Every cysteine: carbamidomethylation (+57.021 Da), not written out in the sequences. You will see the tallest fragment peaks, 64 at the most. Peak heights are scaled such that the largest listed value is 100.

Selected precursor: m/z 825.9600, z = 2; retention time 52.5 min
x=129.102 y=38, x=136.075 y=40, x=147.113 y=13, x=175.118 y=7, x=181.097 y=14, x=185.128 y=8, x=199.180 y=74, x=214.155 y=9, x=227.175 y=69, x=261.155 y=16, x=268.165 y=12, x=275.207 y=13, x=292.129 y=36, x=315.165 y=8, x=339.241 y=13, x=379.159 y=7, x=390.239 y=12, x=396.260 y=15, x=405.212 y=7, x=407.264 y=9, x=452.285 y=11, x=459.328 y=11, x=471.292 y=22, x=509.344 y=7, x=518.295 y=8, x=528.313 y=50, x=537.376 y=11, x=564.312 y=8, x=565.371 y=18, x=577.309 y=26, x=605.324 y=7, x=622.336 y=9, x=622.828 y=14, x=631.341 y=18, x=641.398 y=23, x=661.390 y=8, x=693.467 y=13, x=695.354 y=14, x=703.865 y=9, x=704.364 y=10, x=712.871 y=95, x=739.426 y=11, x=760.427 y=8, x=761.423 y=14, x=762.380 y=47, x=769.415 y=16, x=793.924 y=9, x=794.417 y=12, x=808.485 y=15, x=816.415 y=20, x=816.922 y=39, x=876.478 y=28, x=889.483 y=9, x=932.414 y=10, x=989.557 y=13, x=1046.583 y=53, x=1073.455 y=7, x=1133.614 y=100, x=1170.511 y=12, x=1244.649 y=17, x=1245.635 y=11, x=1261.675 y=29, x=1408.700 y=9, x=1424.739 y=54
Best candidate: IIYQSGLNTSDALKK, 99%
Chemical formula: C73H123N19O24
Calculated mass: 1649.8988 Da
Precursor mass error: +4.0 ppm
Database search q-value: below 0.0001
Neutral mass: 1649.905 Da
Order not shown by the fragments: S10-D11, A12-L13
Fragment assignments:
- 147.113: y1
- 275.207: y2
- 459.328: y4
- 661.390: y6
- 876.478: y8
- 989.557: y9
- 1046.583: y10
- 1133.614: y11
- 1261.675: y12
- 631.341: y12 2+
- 1424.739: y13
- 712.871: y13 2+
- 769.415: y14 2+
- 227.175: b2
- 390.239: b3
- 518.295: b4
- 605.324: b5
- 889.483: b8
- 129.102: y1-H2O
- 1244.649: y12-NH3
- 622.336: y12-H2O 2+
- 622.828: y12-NH3 2+
- 703.865: y13-H2O 2+
- 704.364: y13-NH3 2+
- 199.180: a2
- 185.128: int(AL)
- 292.129: int(YQ)
- 379.159: int(YQS)
- 136.075: immonium Y
Looks chimeric with: QIYDQLETGKVEAR (2+, m/z 825.43): y1 175.118, b3 405.212, y7 760.427, y11 1245.635, y12 1408.700

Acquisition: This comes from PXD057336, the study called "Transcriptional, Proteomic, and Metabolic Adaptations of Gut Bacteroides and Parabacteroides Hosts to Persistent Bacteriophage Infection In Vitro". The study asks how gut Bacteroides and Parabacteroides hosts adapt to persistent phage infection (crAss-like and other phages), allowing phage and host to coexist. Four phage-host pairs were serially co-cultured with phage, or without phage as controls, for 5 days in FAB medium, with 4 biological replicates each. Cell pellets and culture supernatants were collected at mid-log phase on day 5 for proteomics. Pellets and lyophilized supernatants were lysed in SDS/TEAB, reduced with DTT, alkylated with IAA and trypsin-digested on S-Trap columns. 1D nanoLC-MS/MS ran on a 75 cm C18 column with a 140 min gradient on an Orbitrap Exploris 480, top-15 DDA. The enzyme used for digestion was trypsin. The peptide ions were fragmented by HCD; the mass spectrometer was Orbitrap Exploris 480.